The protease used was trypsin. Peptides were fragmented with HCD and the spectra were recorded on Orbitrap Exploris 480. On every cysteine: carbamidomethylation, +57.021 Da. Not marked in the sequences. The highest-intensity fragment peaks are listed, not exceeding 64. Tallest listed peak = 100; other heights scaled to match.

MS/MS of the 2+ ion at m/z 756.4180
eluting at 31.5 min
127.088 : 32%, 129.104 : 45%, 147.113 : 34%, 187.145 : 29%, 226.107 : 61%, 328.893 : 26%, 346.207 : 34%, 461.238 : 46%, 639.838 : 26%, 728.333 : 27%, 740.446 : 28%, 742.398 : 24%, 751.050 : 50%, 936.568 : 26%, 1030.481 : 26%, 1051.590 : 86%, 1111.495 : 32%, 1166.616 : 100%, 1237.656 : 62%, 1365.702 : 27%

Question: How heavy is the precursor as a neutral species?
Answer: 1510.821 Da = 2 × (m/z − 1.00728).

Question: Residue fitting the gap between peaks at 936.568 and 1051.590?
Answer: That is a gap of 115.022, so it matches aspartate (D) (residue mass 115.027).

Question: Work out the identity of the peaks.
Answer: 147.113 -> y(1)+ +K, 346.207 -> y(3)+ +AQ, 461.238 -> y(4)+ +D, 740.446 -> b(6)+, 936.568 -> b(8)+ +PV, 1051.590 -> b(9)+ +D, 1166.616 -> b(10)+ +D, 1237.656 -> b(11)+ +A, 1365.702 -> b(12)+ +Q, 129.104 -> y(1)-H2O+, 187.145 -> a(2)+

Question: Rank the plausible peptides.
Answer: TIQLRQPVDDAQK
Match confidence: very strong
Close rivals: none in contention

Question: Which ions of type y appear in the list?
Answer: y1, y3 and y4.

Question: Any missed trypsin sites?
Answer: Cleavage did not occur after R5; the total is 1.